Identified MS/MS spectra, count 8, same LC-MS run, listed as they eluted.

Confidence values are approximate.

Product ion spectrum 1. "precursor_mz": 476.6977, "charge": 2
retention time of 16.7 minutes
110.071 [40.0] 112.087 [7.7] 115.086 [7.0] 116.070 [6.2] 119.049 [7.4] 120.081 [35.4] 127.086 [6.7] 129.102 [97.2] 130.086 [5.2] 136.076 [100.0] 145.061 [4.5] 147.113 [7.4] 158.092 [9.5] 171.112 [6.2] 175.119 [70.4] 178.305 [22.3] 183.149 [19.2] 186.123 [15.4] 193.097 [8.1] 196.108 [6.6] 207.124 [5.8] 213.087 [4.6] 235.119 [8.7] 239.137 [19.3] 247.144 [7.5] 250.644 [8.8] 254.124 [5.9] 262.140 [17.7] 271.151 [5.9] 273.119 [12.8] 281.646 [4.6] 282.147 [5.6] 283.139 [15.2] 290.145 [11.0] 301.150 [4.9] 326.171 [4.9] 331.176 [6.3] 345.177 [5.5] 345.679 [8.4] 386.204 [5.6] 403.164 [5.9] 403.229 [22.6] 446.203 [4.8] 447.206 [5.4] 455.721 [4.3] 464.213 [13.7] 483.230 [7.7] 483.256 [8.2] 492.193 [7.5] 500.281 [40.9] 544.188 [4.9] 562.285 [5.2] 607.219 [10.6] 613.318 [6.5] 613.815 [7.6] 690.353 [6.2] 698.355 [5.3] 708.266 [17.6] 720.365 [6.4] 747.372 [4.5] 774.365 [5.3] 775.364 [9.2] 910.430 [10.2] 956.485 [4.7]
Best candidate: FPTDDDDK, 90%
Marked peaks: imm F at 120.081, y(1)-H2O at 129.102, y(1)-NH3 at 130.086, y(1) at 147.113, y(2) at 262.140, y(7)^2 at 403.164, y(4) at 492.193, y(5) at 607.219, y(6) at 708.266

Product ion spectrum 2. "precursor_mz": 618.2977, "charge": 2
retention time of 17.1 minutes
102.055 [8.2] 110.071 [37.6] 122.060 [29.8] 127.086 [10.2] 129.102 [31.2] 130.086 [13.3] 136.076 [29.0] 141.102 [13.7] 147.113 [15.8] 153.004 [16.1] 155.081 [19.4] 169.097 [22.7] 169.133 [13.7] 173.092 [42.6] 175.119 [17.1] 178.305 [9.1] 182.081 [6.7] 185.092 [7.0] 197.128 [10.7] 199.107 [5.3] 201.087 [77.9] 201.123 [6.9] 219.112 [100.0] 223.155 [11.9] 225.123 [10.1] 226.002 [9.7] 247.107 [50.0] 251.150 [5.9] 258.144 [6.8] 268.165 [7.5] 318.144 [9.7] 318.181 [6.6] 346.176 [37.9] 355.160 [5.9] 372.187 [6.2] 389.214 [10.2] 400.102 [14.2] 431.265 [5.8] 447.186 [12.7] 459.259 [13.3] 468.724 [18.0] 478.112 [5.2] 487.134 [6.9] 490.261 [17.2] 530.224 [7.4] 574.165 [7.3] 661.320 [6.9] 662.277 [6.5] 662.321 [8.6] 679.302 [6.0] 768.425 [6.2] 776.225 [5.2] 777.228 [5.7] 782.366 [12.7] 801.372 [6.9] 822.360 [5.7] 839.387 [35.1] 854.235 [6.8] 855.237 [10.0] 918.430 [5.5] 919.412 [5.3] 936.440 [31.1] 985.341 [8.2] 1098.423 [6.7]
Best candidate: AEVPGYETNQK, 99%
Marked peaks: imm E at 102.055, y(1)-H2O at 129.102, y(1)-NH3 at 130.086, imm Y at 136.076, y(1) at 147.113, a(2) at 173.092, b(2) at 201.087, y(2)-NH3 at 258.144, int. PGY at 318.144, y(3)-NH3 at 372.187, y(3) at 389.214, int. PGYE at 447.186, y(8)^2 at 468.724, y(4) at 490.261, int. PGYETN at 662.277, y(6) at 782.366, y(7)-NH3 at 822.360, y(7) at 839.387, y(8)-H2O at 918.430, y(8)-NH3 at 919.412, y(8) at 936.440

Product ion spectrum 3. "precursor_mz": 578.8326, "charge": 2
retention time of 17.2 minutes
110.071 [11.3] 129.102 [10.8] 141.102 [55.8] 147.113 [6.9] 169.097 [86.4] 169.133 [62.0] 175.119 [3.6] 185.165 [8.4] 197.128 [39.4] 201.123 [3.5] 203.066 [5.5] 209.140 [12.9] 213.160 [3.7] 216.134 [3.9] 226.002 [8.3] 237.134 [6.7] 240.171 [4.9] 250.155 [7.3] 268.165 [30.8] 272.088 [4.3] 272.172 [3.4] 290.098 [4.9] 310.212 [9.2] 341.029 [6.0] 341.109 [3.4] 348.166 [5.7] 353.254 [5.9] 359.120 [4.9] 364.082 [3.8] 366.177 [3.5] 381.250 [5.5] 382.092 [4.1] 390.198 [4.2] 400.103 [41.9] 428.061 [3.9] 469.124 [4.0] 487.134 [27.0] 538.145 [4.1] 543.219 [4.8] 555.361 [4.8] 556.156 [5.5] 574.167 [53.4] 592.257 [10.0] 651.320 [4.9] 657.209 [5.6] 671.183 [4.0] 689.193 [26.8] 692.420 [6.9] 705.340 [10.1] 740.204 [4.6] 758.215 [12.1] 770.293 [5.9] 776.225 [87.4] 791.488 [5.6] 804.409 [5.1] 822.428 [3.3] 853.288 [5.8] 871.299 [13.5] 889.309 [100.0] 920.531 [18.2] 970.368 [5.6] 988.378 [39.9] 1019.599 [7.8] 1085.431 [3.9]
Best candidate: HVEVHALVPR, 90%
Marked peaks: imm H at 110.071, y(1) at 175.119, a(2) at 209.140, b(2) at 237.134, y(2) at 272.172, b(3)-H2O at 348.166, b(3) at 366.177, y(5) at 555.361, y(6) at 692.420, y(7) at 791.488, y(8) at 920.531, y(9) at 1019.599

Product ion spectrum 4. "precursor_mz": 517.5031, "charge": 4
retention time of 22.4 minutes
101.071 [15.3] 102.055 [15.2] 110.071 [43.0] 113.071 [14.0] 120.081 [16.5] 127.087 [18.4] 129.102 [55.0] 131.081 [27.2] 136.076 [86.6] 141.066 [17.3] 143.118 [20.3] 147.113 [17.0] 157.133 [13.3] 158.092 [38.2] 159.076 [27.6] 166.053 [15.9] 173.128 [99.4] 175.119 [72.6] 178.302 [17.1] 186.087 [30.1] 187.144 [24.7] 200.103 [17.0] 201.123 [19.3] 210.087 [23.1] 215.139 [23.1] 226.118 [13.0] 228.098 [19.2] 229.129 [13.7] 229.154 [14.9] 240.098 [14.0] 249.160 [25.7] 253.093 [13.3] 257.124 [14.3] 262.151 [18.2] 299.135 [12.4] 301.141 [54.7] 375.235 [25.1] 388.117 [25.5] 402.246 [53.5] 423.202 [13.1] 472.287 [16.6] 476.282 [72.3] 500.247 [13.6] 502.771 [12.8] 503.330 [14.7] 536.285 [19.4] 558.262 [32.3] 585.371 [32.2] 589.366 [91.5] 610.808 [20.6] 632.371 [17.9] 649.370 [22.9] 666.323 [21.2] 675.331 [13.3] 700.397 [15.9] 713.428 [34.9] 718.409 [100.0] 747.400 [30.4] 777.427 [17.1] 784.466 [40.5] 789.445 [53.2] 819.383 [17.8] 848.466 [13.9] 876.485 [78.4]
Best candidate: SLQEM(ox)IETDKEDESLRK, 90%
Marked peaks: imm Q at 101.071, imm E at 102.055, y(1)-H2O at 129.102, y(1) at 147.113, a(2) at 173.128, b(2) at 201.123, y(8)^2 at 502.771, y(4) at 503.330, y(10)^2 at 610.808, y(5) at 632.371, y(11)-H2O^2 at 666.323, y(11)^2 at 675.331, y(6) at 747.400

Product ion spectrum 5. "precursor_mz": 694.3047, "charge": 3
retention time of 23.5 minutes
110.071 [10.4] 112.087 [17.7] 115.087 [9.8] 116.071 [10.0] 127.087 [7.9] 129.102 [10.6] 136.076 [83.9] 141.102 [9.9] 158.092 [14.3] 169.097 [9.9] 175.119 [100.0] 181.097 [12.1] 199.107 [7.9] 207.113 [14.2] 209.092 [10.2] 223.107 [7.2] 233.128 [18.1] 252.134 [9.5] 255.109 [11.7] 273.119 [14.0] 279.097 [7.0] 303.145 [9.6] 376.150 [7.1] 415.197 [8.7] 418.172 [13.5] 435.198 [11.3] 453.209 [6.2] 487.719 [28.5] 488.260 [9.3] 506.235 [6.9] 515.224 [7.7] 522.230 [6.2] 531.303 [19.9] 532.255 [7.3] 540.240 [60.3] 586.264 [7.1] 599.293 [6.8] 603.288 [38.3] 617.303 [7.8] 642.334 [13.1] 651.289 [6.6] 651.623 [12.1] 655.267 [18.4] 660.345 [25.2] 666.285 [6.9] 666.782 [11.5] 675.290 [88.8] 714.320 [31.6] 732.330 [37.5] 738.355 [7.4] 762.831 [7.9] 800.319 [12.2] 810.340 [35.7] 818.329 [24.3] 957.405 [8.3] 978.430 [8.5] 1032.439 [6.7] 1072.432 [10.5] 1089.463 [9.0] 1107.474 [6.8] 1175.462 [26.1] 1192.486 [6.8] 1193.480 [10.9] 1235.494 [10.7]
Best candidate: EPAYRDPYDRYDSYDR, 99%
Marked peaks: imm R-NH3 at 112.087, imm Y at 136.076, int. PA-CO at 141.102, y(1)-NH3 at 158.092, int. PA at 169.097, y(1) at 175.119, a(2) at 199.107, b(2)-H2O at 209.092, y(2)-NH3 at 273.119, int. YD at 279.097, int. DPY at 376.150, b(7)^2 at 415.197, y(3)-H2O at 435.198, y(3) at 453.209, y(7)^2 at 487.719, int. PAYR at 488.260, int. AYRD at 506.235, y(4)-H2O at 522.230, y(4) at 540.240, b(5)-H2O at 599.293, int. PAYRD at 603.288, b(5) at 617.303, y(15)^3 at 651.289, y(15)^3 M+1 at 651.623, y(5) at 655.267, y(10)-H2O^2 at 666.285, y(10)-NH3^2 at 666.782, y(10)^2 at 675.290, b(6)-H2O at 714.320, b(6) at 732.330, y(6)-H2O at 800.319, int. PYDRYD at 810.340, y(6) at 818.329, y(7)-NH3 at 957.405, y(8)-NH3 at 1072.432, y(8) at 1089.463, b(9) at 1107.474, y(9)-NH3 at 1235.494

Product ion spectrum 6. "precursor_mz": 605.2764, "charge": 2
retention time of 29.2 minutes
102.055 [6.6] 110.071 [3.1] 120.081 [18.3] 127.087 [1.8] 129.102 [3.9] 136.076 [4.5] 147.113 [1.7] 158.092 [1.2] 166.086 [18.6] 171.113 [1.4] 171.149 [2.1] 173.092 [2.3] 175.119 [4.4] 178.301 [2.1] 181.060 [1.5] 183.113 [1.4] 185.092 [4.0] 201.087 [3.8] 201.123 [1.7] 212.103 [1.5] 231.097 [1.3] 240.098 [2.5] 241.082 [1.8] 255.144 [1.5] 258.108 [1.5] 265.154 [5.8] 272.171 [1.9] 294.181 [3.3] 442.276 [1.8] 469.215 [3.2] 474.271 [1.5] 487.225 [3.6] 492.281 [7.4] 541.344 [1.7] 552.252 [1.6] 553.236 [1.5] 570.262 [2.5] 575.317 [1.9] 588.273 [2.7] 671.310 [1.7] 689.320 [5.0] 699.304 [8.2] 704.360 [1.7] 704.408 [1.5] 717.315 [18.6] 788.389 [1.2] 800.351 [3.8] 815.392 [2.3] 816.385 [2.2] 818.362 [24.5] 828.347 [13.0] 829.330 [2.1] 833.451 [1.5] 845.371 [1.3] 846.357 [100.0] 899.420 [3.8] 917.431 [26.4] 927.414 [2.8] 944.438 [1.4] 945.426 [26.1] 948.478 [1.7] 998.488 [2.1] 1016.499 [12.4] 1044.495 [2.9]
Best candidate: (ac)-AAEQEM(ox)PTFK, 90%
Marked peaks: imm E at 102.055, imm F at 120.081, y(1)-H2O at 129.102, y(1) at 147.113, b(2) at 185.092, y(2) at 294.181, y(4)-H2O at 474.271, y(4) at 492.281, y(5)-CH4SO at 575.317, y(6)-CH4SO at 704.360

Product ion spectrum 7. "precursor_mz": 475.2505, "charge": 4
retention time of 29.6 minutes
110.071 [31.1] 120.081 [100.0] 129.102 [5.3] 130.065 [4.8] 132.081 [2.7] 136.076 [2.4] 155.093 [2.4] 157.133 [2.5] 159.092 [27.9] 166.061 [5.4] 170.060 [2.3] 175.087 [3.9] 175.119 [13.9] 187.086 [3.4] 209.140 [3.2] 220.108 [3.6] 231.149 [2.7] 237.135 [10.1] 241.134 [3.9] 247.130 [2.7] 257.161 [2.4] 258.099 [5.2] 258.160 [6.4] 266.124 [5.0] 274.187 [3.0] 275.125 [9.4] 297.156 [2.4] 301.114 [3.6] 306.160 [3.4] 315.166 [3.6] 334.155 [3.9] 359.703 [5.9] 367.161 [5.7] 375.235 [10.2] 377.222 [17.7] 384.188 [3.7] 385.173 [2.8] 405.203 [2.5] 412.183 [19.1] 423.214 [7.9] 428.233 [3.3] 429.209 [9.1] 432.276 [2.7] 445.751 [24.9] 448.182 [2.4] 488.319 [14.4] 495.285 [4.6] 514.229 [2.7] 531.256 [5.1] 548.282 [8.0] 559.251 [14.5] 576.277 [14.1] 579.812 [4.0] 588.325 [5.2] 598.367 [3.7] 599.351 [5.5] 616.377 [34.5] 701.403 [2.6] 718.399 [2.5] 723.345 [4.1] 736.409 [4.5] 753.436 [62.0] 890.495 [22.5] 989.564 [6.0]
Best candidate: KGENFFWVHHQLTVR, 99%
Marked peaks: imm H at 110.071, imm F at 120.081, imm W at 159.092, y(1) at 175.119, int. VH-CO at 209.140, int. VH at 237.135, int. HH-CO at 247.130, y(2)-NH3 at 257.161, int. HQ at 266.124, y(2) at 274.187, int. HH at 275.125, b(3)-H2O at 297.156, int. GEN at 301.114, int. FW-CO at 306.160, b(3) at 315.166, int. FW at 334.155, y(3) at 375.235, y(6)^2 at 377.222, b(4)-NH3 at 412.183, int. WVH at 423.214, b(4) at 429.209, y(7)^2 at 445.751, int. GENF at 448.182, y(4) at 488.319, y(8)^2 at 495.285, a(5) at 548.282, b(5)-NH3 at 559.251, b(5) at 576.277, y(9)-NH3^2 at 579.812, y(9)^2 at 588.325, y(5)-H2O at 598.367, y(5)-NH3 at 599.351, y(5) at 616.377, b(6) at 723.345, y(6)-NH3 at 736.409, y(6) at 753.436, y(7) at 890.495, y(8) at 989.564

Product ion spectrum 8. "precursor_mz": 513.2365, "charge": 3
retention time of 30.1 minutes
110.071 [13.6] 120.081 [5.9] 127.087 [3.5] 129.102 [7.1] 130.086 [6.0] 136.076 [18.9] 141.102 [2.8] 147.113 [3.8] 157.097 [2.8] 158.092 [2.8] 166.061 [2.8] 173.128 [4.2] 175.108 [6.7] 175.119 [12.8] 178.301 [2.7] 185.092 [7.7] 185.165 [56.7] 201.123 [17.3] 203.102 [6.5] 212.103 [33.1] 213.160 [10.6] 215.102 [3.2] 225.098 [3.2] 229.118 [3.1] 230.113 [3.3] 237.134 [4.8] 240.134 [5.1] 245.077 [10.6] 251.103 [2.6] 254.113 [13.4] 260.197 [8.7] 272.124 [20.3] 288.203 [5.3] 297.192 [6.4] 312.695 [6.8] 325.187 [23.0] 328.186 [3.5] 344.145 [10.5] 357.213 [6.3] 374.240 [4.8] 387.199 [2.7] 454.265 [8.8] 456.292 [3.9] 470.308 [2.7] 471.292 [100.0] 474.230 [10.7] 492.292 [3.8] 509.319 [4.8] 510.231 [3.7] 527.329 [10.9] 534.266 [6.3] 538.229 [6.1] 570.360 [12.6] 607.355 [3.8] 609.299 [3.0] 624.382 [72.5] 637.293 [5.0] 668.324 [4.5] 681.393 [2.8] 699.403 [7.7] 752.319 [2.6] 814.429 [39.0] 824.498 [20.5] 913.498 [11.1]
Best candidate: DIVHSGLDYSM(ox)ER, 90%
Marked peaks: imm H at 110.071, imm Y at 136.076, y(1)-NH3 at 158.092, y(1) at 175.119, a(2) at 201.123, b(2) at 229.118, b(3) at 328.186, y(3)-CH4SO at 387.199, y(4)-CH4SO at 474.230, b(5)-H2O at 534.266, y(4) at 538.229, b(6) at 609.299, y(5)-CH4SO at 637.293, y(6)-CH4SO at 752.319

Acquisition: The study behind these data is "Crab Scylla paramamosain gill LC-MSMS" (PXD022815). Sample from Scylla paramamosain. Enzymatic digestion was performed using trypsin. Recorded with HCD fragmentation (instrument: Orbitrap Fusion Lumos).